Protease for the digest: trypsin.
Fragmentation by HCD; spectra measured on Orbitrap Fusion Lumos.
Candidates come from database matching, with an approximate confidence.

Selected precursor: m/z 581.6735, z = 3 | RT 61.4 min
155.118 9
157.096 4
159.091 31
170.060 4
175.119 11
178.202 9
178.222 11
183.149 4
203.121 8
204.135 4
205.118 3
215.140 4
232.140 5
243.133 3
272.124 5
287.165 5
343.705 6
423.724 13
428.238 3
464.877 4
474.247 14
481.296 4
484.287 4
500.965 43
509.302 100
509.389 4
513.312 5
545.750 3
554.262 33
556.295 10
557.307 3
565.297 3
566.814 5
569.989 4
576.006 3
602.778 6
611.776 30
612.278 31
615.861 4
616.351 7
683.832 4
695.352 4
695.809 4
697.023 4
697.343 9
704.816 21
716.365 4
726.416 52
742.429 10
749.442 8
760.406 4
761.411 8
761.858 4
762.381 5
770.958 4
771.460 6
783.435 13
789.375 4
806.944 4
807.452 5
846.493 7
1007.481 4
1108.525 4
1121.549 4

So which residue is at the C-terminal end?
Arginine (R).

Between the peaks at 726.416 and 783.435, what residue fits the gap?
The gap comes to 57.019. The residue that fits is glycine (G), residue mass 57.021.

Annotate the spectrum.
* 509.302 = y9++
* 726.416 = b6+
* 500.965 = y13+++
* 783.435 = b7+
* 175.119 = y1+
* 742.429 = y13-NH3++
* 749.442 = y6-NH3+
* 846.493 = y7-NH3+
* 616.351 = y11++
* 807.452 = y14-NH3++ M+1
* 513.312 = y4+
* 566.814 = y10++
* 272.124 = internal VDG
* 215.140 = a2+
* 484.287 = internal LRVD
* 806.944 = y14-NH3++
* 615.861 = b11++
* 243.133 = b2+
* 576.006 = prec-NH3+++

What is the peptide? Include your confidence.
LELRVDGPPPRPQLR
Reliability: 0.99